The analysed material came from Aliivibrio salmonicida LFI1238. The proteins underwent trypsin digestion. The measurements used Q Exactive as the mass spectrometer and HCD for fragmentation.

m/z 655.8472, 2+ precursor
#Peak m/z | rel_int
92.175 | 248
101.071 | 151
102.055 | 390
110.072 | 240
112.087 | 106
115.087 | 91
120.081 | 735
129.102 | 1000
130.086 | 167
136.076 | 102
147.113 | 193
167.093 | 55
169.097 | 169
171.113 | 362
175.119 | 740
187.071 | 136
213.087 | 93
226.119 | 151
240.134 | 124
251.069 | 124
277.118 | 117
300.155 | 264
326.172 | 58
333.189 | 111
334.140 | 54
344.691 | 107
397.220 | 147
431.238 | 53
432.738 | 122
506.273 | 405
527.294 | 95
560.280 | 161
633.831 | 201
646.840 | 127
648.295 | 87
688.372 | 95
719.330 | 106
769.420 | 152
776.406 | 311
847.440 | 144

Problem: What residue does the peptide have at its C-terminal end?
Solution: Arginine, symbol R.

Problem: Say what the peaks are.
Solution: imm. E 102.06, imm. R-NH3 112.09, imm. F 120.08, imm. Y 136.08, internal AP 169.10, b(2)+ 171.11, y(1)+ 175.12, internal GE 187.07, internal EF 277.12, b(3)+ 300.16, internal GEF 334.14, y(6)++ 397.22, y(7)++ 432.74, y(8)++ 506.27, b(10)-NH3++ 560.28, precursor-H2O++ 646.84, y(6)-NH3+ 776.41, y(7)-NH3+ 847.44

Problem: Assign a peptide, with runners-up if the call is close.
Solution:
  LGEFAPTRTYR: very strong

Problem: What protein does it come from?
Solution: Small ribosomal subunit protein uS19 (rpsS, B6EPS9), residues 71 to 81.

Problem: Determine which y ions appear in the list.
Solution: y1, y6, y7 and y8.

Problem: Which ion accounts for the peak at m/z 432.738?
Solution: The m/z 432.738 peak is y(7)++, meaning the last 7 residues (APTRTYR), charge 2+.

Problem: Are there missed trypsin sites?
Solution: Uncut after R8; total 1.